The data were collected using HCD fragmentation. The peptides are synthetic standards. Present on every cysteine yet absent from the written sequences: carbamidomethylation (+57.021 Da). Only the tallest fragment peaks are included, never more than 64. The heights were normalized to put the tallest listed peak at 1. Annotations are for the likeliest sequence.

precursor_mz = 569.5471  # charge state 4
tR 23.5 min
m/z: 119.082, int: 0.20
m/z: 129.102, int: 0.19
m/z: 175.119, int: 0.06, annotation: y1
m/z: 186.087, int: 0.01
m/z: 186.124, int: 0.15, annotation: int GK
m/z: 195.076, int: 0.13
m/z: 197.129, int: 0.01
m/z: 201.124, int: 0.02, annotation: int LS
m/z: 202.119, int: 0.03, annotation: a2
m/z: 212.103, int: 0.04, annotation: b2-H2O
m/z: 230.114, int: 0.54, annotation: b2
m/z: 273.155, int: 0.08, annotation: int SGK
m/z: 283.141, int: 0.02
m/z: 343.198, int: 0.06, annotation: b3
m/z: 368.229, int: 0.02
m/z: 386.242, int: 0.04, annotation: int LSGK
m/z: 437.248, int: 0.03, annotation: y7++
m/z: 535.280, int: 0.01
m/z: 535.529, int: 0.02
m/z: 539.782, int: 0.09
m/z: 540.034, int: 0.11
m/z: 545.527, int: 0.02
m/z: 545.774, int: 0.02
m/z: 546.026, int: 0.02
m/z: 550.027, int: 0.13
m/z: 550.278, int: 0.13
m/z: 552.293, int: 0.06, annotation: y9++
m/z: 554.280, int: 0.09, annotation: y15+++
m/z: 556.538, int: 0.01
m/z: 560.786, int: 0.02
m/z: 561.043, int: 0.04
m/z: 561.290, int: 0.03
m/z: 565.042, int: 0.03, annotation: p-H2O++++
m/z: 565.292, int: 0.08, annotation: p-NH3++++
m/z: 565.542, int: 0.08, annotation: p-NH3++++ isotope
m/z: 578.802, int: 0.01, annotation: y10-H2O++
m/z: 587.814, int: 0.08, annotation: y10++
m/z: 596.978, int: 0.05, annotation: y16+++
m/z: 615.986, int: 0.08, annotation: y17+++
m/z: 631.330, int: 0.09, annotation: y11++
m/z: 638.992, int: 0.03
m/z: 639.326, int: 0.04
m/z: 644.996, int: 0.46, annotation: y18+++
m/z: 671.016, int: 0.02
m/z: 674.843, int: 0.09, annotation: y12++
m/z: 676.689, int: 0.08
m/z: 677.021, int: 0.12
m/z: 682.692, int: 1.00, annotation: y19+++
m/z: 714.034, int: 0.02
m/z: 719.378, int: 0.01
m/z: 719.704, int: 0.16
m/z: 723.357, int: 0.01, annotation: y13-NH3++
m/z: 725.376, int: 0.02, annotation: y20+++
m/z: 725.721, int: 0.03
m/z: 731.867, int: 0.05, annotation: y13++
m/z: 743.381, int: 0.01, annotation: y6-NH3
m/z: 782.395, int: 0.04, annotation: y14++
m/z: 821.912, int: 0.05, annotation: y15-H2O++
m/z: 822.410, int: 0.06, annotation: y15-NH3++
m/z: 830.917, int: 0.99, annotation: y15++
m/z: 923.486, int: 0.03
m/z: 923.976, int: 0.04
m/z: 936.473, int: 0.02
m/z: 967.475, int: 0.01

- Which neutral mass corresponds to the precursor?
  The expression (m/z − 1.00728) × 4 evaluates to 2274.159 Da.

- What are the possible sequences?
  1. TQLSGKPTNSSATELSLRNDR	99%

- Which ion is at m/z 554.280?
  The m/z 554.280 peak is y15+++, meaning the last 15 residues (PTNSSATELSLRNDR), charge 3+.

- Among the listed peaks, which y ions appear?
  y1, y7, y9, y10, y11, y12, y13, y14, y15, y16, y17, y18, y19 and y20.

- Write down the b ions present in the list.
  b2 and b3.